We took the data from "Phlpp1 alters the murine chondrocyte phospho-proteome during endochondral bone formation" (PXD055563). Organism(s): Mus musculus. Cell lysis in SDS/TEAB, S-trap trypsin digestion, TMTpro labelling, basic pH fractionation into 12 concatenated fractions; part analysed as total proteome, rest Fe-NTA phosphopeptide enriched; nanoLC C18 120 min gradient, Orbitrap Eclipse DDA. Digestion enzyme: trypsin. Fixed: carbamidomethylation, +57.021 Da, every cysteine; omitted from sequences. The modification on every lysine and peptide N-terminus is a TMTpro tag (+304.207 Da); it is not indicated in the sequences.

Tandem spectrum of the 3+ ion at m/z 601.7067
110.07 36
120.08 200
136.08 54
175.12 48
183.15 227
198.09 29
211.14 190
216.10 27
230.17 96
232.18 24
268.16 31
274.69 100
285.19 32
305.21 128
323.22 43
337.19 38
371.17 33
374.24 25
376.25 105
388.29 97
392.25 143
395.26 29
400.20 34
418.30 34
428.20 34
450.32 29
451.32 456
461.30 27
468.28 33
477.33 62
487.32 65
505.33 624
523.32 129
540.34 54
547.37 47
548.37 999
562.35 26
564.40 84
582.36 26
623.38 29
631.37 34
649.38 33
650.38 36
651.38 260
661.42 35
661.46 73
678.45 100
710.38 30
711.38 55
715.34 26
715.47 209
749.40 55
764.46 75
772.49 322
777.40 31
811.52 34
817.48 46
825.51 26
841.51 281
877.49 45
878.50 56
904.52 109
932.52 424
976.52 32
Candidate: SIPLGCPLLPK
ID confidence: 0.99
Chemical formula: C71[13C]14H145N15[15N]4O20S; Calculated mass: 1802.0985 Da; Error: -0.1 ppm; Matched intensity: 61%; Cleavages seen: 8 of 10; Source protein: A-kinase anchor protein 1, mitochondrial (Akap1, O08715); Protein's organism: Mus musculus; Precursor neutral mass: 1802.098 Da
Matched peaks:
| m/z | ion |
|---|---|
| 183.15 | int(IP-CO) |
| 211.14 | int(IP) |
| 268.16 | int(PLG) |
| 274.69 | y2++ |
| 305.21 | cleaved tag |
| 371.17 | int(CPL) |
| 392.25 | b1 |
| 428.20 | int(PLGC) |
| 451.32 | y1 |
| 477.33 | a2 |
| 487.32 | b2-H2O |
| 505.33 | b2 |
| 548.37 | y2 |
| 661.46 | y3 |
| 715.47 | b4 |
| 772.49 | b5 |
| 904.52 | a6 |
| 932.52 | b6 |
Probable co-eluting peptide: AFQINTFNLK [z=3] - b2 523.32, y2 564.40, b3 651.38, y3 678.45, b4 764.46, y4 825.51, b5 878.50